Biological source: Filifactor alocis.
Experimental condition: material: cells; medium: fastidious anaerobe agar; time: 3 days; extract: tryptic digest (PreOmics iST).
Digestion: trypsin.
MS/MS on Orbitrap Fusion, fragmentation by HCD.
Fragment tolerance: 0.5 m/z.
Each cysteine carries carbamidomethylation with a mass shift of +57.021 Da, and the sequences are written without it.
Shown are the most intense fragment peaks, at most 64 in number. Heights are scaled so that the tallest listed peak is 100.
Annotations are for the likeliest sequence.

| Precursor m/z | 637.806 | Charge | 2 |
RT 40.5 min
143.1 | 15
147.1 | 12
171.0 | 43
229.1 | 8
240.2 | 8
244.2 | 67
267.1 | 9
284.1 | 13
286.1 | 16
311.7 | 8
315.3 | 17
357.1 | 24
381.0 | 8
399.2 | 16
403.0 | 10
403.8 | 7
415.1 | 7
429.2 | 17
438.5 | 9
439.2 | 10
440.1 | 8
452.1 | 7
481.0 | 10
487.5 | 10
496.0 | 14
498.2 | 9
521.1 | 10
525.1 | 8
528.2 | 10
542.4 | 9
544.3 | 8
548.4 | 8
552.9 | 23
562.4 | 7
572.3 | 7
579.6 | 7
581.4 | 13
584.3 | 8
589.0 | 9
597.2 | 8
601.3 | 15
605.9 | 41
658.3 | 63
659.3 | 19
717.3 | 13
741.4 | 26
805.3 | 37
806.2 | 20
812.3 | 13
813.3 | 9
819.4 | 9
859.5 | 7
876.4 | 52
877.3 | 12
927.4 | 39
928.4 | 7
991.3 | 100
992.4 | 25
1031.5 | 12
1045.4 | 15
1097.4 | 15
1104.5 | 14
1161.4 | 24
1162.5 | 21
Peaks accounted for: 147.1: y1, 244.2: y2, 315.3: y3, 429.2: y4, 544.3: y5, 601.3: y6, 658.3: y7, 805.3: y8, 876.4: y9, 991.3: y10, 1104.5: y11, 552.9: y11++, 1161.4: y12, 581.4: y12++, 171.0: b2, 284.1: b3, 399.2: b4, 1031.5: b11, 584.3: y6-NH3, 859.5: y9-NH3, 572.3: y12-H2O++, 143.1: a2, 659.3: y7 M+1, 806.2: y8 M+1, 877.3: y9 M+1, 992.4: y10 M+1, 1162.5: y12 M+1
Call: IGIDAM(+15.99)GGDNAPK (99%)
Formula: C52H87N15O20S; Protein match: Phosphate acyltransferase (plsX, D6GPT6); Location: 4-16; Organism: Filifactor alocis; Precursor neutral mass: 1273.597 Da